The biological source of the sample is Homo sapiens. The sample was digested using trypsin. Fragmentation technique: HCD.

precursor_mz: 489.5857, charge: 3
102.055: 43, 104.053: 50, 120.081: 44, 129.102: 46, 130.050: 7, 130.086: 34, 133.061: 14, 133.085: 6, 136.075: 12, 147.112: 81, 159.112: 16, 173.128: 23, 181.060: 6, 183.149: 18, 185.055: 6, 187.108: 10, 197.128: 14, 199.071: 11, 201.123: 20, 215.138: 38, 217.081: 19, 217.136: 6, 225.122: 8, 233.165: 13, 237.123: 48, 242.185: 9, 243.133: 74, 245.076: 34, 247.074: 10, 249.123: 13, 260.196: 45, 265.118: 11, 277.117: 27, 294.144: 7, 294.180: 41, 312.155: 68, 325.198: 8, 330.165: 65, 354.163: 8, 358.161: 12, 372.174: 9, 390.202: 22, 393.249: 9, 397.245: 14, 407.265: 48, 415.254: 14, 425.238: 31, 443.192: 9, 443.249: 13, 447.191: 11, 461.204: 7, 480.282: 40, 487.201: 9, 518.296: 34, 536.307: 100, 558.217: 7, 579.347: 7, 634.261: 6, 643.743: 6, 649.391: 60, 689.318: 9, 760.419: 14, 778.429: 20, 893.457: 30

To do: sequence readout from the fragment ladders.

The precursor's neutral mass is 1465.735 Da, given m/z 489.5857 and charge 3+.

y series read C-terminus first; origin at water plus a proton (19.018):
y1 147.112: +128.094 = K
y2 260.196: +113.084 = L/I
y3 407.265: +147.069 = F
y4 536.307: +129.042 = E
y5 649.391: +113.084 = L/I
y6 778.429: +129.038 = E
y7 893.457: +115.028 = D
Whole peptide (MH+) minus the last y ion: 573.29 = a gap, left open

b ladder (N-terminus first), start = proton (1.007):
b2 243.133: +242.126 = tentatively E + L/I, or K + N, order unknown
b3 330.165: +87.032 = S
b4 443.249: +113.084 = L/I
b6 689.318: +246.069 = tentatively D + M, order unknown

b 443.249 plus y 893.457 differs from the neutral mass plus two protons by 131.04 = M

That gives <gap 242.126>SLMDELEFLK; these steps do not settle the rest. Any L could be I.

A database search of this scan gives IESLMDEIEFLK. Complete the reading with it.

Gap 242.126 -> IE (242.127)
The peptide's calculated mass is 1465.737 Da.

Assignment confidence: 0.99
Peak annotations: 147.112 -> y1 +K | 260.196 -> y2 +L | 407.265 -> y3 +F | 536.307 -> y4 +E | 649.391 -> y5 +I | 325.198 -> y5^2+ | 778.429 -> y6 +E | 893.457 -> y7 +D | 243.133 -> b2 +IE | 330.165 -> b3 +S | 443.249 -> b4 +L | 689.318 -> b6 +MD | 129.102 -> y1-18 | 130.086 -> y1-17 | 242.185 -> y2-18 | 518.296 -> y4-18 | 760.419 -> y6-18 | 225.122 -> b2-18 | 312.155 -> b3-18 | 425.238 -> b4-18 | 215.138 -> a2 | 415.254 -> a4 | 173.128 -> int(SL-28) | 199.071 -> int(ES-18) | 201.123 -> int(SL) | 217.081 -> int(ES) | 245.076 -> int(DE) | 247.074 -> int(MD) | 249.123 -> int(EF-28) | 277.117 -> int(EF) | 354.163 -> int(EIE-18) | 358.161 -> int(DEI) | 372.174 -> int(EIE) | 390.202 -> int(IEF) | 447.191 -> int(SLMD) | 461.204 -> int(ESLM) | 487.201 -> int(DEIE) | 102.055 -> E immonium | 104.053 -> M immonium | 120.081 -> F immonium